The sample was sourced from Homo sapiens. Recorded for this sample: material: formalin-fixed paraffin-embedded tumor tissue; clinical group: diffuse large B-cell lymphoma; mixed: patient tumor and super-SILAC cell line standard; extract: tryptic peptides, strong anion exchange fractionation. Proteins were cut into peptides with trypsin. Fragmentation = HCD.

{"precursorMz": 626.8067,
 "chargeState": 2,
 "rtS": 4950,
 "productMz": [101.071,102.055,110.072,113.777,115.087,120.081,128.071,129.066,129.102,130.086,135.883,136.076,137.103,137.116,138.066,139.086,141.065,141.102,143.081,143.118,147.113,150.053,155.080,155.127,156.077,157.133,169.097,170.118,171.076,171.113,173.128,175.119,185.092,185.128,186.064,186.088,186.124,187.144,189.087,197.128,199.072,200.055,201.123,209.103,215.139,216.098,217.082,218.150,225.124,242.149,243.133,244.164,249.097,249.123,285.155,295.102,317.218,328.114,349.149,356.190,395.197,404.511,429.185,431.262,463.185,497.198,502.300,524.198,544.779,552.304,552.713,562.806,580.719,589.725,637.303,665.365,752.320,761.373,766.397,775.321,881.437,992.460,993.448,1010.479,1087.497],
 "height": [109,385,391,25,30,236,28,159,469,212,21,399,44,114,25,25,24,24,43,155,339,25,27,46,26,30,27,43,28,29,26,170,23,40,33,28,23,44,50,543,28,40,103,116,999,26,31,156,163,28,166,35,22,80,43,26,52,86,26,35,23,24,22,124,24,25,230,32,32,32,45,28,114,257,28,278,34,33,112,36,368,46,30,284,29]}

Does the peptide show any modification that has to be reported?
Yes, specifically deamidation on N4.

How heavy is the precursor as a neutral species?
M = (m/z − 1.00728) × 2 = 1251.599 Da.

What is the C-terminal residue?
K = lysine.

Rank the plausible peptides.
EIEN[+0.9840]TYANVAK
Confidence: 99%
Alternative assignments: none

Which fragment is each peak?
215.139 = a2 | 129.102 = y1-H2O | 136.076 = immonium Y | 102.055 = a1 | 881.437 = y8 | 147.113 = y1 | 1010.479 = y9 | 665.365 = y6 | 502.300 = y5 | 130.086 = y1-NH3 | 243.133 = b2 | 225.124 = b2-H2O | 218.150 = y2 | 143.118 = int(VA-CO) | 431.262 = y4 | 201.123 = y2-NH3 | 317.218 = y3 | 189.087 = int(N[+0.9840]T-CO) | 992.460 = y9-H2O | 285.155 = int(ANV) | 356.190 = int(ANVA) | 217.082 = int(N[+0.9840]T) | 993.448 = y9-NH3 | 171.113 = int(VA) | 186.088 = int(AN) | 199.072 = int(N[+0.9840]T-H2O) | 349.149 = int(YAN)

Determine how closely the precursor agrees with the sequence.
Against the calculated m/z of 626.8064, the error is +0.4 ppm.